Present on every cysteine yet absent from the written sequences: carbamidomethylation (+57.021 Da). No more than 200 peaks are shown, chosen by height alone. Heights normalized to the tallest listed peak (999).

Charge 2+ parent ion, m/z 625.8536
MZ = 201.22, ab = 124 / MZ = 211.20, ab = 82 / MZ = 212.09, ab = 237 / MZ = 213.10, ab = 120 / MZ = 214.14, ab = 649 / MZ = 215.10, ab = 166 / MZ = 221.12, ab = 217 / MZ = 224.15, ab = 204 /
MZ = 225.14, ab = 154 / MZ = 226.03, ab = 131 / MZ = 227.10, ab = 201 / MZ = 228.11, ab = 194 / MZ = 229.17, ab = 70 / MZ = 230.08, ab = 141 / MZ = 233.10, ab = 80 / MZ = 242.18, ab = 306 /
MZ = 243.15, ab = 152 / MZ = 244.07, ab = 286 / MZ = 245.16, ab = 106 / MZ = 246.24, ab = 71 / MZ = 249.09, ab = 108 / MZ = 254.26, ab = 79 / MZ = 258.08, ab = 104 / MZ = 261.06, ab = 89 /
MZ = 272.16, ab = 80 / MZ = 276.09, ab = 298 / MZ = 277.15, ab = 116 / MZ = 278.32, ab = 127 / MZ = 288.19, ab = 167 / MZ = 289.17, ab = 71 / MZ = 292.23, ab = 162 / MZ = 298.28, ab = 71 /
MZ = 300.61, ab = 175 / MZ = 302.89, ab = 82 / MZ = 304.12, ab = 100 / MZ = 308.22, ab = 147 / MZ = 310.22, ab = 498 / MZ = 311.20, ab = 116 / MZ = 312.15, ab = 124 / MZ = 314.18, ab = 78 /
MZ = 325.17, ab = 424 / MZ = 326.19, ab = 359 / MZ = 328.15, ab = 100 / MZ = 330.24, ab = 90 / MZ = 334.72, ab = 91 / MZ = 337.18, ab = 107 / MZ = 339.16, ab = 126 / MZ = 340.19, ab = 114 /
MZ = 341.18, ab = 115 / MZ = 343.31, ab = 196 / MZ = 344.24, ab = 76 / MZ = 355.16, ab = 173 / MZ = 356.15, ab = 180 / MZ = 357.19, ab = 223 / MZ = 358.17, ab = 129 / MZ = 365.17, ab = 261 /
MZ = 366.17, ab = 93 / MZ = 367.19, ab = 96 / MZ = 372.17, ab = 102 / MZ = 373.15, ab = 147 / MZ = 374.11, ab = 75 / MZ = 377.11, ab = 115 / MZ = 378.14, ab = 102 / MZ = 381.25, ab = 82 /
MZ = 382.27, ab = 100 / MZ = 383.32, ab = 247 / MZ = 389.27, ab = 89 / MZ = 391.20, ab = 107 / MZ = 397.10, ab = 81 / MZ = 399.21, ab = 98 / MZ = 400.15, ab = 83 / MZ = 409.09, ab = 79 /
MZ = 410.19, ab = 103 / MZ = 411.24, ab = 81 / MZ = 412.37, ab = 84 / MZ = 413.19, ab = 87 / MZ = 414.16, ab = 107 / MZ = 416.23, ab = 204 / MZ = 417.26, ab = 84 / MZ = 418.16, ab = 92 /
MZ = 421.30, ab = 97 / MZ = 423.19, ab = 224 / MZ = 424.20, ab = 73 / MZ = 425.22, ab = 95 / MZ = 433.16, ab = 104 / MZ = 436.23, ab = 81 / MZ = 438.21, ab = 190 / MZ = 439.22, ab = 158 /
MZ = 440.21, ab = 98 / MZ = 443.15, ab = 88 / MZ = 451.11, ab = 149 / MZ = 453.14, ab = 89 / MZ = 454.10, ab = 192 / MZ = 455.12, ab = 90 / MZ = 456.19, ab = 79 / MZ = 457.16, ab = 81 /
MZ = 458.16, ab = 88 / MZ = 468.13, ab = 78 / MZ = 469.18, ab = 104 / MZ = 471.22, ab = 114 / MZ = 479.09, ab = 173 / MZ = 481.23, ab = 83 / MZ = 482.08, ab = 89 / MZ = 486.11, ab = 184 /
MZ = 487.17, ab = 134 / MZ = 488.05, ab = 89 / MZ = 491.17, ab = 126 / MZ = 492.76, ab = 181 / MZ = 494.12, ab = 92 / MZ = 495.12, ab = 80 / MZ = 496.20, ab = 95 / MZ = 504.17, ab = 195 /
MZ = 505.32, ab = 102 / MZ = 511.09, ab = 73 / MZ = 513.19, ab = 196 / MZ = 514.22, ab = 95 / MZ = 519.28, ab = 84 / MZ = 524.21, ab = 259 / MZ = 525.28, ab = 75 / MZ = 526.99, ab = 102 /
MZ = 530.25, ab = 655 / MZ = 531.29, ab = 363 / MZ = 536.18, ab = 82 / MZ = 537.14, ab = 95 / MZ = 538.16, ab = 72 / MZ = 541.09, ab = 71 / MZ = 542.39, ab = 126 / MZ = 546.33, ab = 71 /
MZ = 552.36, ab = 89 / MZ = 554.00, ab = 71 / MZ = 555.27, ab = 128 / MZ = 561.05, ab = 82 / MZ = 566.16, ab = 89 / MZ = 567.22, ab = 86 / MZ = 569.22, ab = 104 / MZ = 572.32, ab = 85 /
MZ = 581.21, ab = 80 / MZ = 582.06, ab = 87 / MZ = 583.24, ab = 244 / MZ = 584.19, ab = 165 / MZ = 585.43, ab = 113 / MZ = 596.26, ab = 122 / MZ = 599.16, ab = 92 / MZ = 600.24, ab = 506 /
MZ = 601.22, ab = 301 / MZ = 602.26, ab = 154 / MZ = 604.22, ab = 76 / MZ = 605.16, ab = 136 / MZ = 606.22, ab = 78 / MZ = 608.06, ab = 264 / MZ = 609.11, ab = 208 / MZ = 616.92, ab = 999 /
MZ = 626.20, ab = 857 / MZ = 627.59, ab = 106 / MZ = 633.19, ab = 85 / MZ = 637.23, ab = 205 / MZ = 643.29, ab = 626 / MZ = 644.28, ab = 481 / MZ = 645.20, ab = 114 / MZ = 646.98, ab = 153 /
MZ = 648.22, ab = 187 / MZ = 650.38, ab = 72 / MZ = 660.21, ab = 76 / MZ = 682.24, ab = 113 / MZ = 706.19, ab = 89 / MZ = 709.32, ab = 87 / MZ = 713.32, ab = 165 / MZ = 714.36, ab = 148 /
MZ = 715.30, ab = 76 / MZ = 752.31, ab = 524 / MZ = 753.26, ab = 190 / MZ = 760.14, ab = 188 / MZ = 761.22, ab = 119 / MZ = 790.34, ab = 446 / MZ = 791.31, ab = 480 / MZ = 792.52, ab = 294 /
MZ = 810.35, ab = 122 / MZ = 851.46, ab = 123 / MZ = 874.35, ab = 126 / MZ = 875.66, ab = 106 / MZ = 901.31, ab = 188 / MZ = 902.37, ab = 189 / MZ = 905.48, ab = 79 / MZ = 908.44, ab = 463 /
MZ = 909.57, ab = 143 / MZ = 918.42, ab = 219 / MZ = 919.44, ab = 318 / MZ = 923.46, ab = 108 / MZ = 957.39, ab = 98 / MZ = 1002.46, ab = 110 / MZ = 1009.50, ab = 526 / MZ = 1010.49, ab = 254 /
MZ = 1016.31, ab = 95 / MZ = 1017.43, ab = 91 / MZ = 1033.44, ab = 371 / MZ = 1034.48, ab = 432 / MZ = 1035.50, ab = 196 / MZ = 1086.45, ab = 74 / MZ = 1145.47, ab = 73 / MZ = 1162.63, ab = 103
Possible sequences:
1) QLTGVDLTLYK (0.99)
Mods: none; Molecular formula: C57H95N13O18; Share of listed intensity explained: 19%; From protein: Chemotaxis protein methyltransferase (cheR, P31105); Location: 13-23; Protein's organism: Bacillus subtilis; Measured neutral mass: 1249.693 Da; Order taken from the database: Q1-L2, Y10-K11
Fragment assignments:
- a2, 214.14
- b2-H2O, 224.15
- b2, 242.18
- y2, 310.22
- b3-H2O, 325.17
- y3, 423.19
- y3 13C, 424.20
- y4, 524.21
- y4 13C, 525.28
- b6-H2O, 596.26
- p-H2O 2+, 616.92
- y5, 637.23
- y6, 752.31
- y6 13C, 753.26
- y7, 851.46
- y8, 908.44
- y8 13C, 909.57
- y9, 1009.50
- y9 13C, 1010.49
- b10-H2O, 1086.45

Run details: Sample organism: Bacillus subtilis subsp. subtilis NCIB 3610 = ATCC 6051 = DSM 10. The proteins were cleaved with trypsin. Tandem mass spectra were obtained by HCD. MS2 resolution: low (0.5 m/z tolerance).